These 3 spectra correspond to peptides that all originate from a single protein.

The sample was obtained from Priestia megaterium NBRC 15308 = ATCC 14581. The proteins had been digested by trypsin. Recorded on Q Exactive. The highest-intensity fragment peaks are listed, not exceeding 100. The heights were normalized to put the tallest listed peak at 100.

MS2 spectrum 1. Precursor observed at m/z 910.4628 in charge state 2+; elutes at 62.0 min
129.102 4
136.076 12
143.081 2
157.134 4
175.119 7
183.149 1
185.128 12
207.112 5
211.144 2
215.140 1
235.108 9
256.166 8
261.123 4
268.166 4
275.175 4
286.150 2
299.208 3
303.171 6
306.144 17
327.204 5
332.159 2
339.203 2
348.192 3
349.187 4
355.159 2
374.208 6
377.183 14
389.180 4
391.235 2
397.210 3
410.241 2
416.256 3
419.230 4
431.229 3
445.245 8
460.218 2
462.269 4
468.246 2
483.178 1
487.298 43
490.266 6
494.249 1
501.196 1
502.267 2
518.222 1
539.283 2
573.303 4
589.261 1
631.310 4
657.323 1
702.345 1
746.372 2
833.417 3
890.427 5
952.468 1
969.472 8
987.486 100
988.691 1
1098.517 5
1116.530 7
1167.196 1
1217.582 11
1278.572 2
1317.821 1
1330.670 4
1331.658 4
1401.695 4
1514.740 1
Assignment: IAAYALTEPGSGSDALGAR
Reliability: 0.90
Runners-up: LAAYALTEPGSGSDALGAR [0.05]
Labelled peaks under the best match: 175.12 y(1), 416.26 y(4), 487.30 y(5), 746.37 y(8), 833.42 y(9), 890.43 y(10), 987.49 y(11), 494.25 y(11)²⁺, 1116.53 y(12), 1217.58 y(13), 1330.67 y(14), 1401.70 y(15), 185.13 b(2), 256.17 b(3), 419.23 b(4), 490.27 b(5), 286.15 y(3)-NH3, 969.47 y(11)-H2O, 1098.52 y(12)-H2O, 657.32 y(14)-NH3²⁺, 157.13 a(2), 391.24 a(4), 462.27 a(5), 143.08 int(AA), 207.11 int(AY-CO), 215.14 int(LT), 235.11 int(AY), 306.14 int(AAY), 348.19 int(YAL), 377.18 int(AAYA), 501.20 int(PGSGSD), 136.08 immonium Y

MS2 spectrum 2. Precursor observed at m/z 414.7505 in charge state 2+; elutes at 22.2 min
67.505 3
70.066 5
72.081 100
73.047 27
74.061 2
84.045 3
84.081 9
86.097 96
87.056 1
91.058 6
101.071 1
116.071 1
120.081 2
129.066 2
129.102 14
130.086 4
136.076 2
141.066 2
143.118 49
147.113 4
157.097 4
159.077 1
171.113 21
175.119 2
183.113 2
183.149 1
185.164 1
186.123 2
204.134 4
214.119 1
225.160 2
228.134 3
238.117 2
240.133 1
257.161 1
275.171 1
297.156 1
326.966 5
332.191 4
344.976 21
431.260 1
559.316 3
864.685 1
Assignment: LGVGAVGAGK
Reliability: 0.99
Labelled peaks: 147.11 y(1), 204.13 y(2), 275.17 y(3), 332.19 y(4), 431.26 y(5), 559.32 y(7), 171.11 b(2), 129.10 y(1)-H2O, 130.09 y(1)-NH3, 186.12 y(2)-H2O, 257.16 y(3)-H2O, 143.12 a(2), 101.07 int(GA-CO), 129.07 int(GA), 157.10 int(GV), 214.12 int(GVG), 228.13 int(VGA), 72.08 immonium V, 84.08 immonium K-NH3, 86.10 immonium L/I

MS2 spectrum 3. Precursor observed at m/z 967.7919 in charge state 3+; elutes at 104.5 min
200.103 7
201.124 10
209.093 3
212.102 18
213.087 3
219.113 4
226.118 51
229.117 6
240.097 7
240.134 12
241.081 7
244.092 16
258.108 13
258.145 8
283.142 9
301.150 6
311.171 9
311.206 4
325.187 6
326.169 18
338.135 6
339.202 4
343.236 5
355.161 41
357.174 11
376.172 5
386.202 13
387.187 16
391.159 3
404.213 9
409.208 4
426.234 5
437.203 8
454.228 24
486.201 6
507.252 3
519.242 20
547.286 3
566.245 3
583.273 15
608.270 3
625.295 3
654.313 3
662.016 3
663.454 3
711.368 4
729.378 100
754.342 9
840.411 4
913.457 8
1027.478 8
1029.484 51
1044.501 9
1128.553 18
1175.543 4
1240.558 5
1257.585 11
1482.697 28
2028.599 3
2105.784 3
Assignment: AQTLQEELMMLMPQEVGNEPLDQEK
Reliability: 0.99
Labelled peaks: 404.21 y(3), 519.24 y(4), 729.38 y(6), 1029.48 y(9), 1128.55 y(10), 1257.59 y(11), 1482.70 y(13), 200.10 b(2), 301.15 b(3), 913.46 b(8), 1044.50 b(9), 1175.54 b(10), 258.15 y(2)-H2O, 386.20 y(3)-H2O, 387.19 y(3)-NH3, 711.37 y(6)-H2O, 840.41 y(7)-H2O, 1240.56 y(11)-NH3, 283.14 b(3)-H2O, 654.31 b(6)-NH3, 1027.48 b(9)-NH3, 201.12 int(EV-CO), 226.12 int(PQ), 229.12 int(EV), 240.10 int(QE-H2O), 244.09 int(NE), 258.11 int(QE), 326.17 int(PLD), 355.16 int(PQE), 357.17 int(QEV), 376.17 int(LMM), 454.23 int(PQEV), 486.20 int(MPQE), 583.27 int(PLDQE), 625.30 int(PQEVGN)

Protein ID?
Acyl-CoA dehydrogenase (BG04_1995, A0A0B6A5I2).

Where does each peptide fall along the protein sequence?
IAAYALTEPGSGSDALGAR (145-163), LGVGAVGAGK (269-278), AQTLQEELMMLMPQEVGNEPLDQEK (434-458).

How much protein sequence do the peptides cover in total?
The peptides include 54 of the 594 residues of the protein (9%).